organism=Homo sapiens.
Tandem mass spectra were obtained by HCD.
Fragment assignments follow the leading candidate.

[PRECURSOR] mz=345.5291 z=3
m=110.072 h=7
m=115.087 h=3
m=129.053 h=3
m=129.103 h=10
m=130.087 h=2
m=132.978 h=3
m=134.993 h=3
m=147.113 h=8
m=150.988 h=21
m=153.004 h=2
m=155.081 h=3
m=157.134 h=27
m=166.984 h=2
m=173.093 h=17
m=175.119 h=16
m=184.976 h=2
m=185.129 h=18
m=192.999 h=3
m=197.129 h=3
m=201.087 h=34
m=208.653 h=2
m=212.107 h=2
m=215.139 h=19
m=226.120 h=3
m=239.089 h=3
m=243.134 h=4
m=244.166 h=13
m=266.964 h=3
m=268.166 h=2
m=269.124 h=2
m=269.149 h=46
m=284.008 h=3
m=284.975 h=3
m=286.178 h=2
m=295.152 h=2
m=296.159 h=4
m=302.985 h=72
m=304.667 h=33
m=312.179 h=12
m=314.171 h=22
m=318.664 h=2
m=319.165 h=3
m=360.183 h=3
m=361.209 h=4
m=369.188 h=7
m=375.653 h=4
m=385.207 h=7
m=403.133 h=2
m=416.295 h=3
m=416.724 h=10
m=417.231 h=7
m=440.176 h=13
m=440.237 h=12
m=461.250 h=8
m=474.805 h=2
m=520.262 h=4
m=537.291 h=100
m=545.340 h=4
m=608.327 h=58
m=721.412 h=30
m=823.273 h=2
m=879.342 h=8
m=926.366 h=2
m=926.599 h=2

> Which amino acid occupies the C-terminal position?
R, that is, arginine.

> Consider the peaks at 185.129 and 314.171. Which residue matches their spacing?
Between the peaks lies a gap of 129.042, matching glutamate (E), for which the residue mass is 129.043.

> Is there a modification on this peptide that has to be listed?
No, none to report.

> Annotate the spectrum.
175.119 y1 +R
312.179 y2 +H
440.237 y3 +Q
537.291 y4 +P
269.149 y4++
608.327 y5 +A
304.667 y5++
721.412 y6 +I
361.209 y6++
461.250 y8++ +AE
185.129 b2 +IA
314.171 b3 +E
295.152 y2-NH3
212.107 y3-NH3++
520.262 y4-NH3
416.724 y7-H2O++
296.159 b3-H2O
157.134 a2
286.178 a3
173.093 internal-AE-CO
201.087 internal-AE
215.139 internal-EI-CO
226.120 internal-PQ
243.134 internal-EI
385.207 internal-AEIA
110.072 immonium H

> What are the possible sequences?
IAEIAPQHR
Assignment confidence: almost certain, 99%

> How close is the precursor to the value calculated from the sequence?
The m/z calculates to 345.5296, so the error is -1.4 ppm.

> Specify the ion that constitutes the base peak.
For m/z 537.291, the assignment is y4: the last 4 residues (PQHR), charge 1+.

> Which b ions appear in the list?
b2 and b3.